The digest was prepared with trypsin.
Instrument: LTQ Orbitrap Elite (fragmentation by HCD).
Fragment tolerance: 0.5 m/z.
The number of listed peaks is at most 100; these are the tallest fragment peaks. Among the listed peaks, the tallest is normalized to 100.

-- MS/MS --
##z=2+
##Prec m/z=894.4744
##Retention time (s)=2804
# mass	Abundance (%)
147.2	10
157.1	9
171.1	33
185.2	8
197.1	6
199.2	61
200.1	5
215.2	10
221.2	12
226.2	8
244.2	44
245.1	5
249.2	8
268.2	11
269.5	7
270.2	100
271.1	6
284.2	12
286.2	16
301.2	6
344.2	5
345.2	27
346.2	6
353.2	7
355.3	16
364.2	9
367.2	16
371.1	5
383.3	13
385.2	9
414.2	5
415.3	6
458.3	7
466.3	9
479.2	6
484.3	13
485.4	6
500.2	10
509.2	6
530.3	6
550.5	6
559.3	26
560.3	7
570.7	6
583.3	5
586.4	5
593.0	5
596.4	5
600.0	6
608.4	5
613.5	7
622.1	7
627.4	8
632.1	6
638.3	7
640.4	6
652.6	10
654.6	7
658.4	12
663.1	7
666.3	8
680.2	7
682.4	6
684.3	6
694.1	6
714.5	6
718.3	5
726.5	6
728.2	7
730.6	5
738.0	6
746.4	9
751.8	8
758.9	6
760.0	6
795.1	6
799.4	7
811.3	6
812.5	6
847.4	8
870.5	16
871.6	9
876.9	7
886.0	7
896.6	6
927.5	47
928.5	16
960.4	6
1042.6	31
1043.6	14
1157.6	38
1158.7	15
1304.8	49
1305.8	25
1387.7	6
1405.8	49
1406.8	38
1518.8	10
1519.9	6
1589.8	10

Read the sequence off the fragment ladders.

With m/z 894.4744 and charge 2+, the precursor has a neutral mass of 1786.934 Da.

y ladder as read from the C-terminus, with water plus a proton (19.018) as the base:
y1 147.2: +128.2 = K/Q
y2 244.2: +97.0 = P
y3 345.2: +101.0 = T
y4 458.3: +113.1 = L/I
y5 559.3: +101.0 = T
y6 658.4: +99.1 = V
y8 870.5: +212.1 = perhaps D + P, or L/I + V (order unknown)
y9 927.5: +57.0 = G
y10 1042.6: +115.1 = D
y11 1157.6: +115.0 = D
y12 1304.8: +147.2 = F
y13 1405.8: +101.0 = T
y14 1518.8: +113.0 = L/I
y15 1589.8: +71.0 = A
Between the last y ion and the whole peptide (MH+): 198.1 = perhaps P + T, or V + V (order unknown)

b series | from N-terminus | start H+ (1.007):
b2 199.2: +198.2 = perhaps P + T, or V + V (order unknown)
b3 270.2: +71.0 = A
b4 383.3: +113.1 = L/I
b5 484.3: +101.0 = T
b7 746.4: +262.1 = perhaps D + F, or D + M(+15.99), or M + M, or V + Y (order unknown)

Putting the steps together: <gap 198.2>ALTFDDG<gap 212.1>VTLTP(K/Q). This is not a full sequence. L stands for leucine or isoleucine, which have the same mass.

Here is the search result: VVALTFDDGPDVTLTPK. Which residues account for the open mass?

VV weighs 198.137, for the gap of 198.2.
PD weighs 212.080, for the gap of 212.1.
Whole peptide: calculated 1786.935 Da, measured 1786.934.

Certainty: 99%
Fragment annotation: y1 = 147.2, a2 = 171.1, b2 = 199.2, y2-H2O = 226.2, y2 = 244.2, b3 = 270.2, y3 = 345.2, a4 = 355.3, b4 = 383.3, y4 = 458.3, b5-H2O = 466.3, b5 = 484.3, y5 = 559.3, y5 M+1 = 560.3, b6-H2O = 613.5, y6-H2O = 640.4, y6 = 658.4, b7 = 746.4, y8 = 870.5, y8 M+1 = 871.6, y9 = 927.5, y9 M+1 = 928.5, y10 = 1042.6, y10 M+1 = 1043.6, y11 = 1157.6, y11 M+1 = 1158.7, y12 = 1304.8, y12 M+1 = 1305.8, y13-H2O = 1387.7, y13 = 1405.8, y13 M+1 = 1406.8, y14 = 1518.8, y14 M+1 = 1519.9, y15 = 1589.8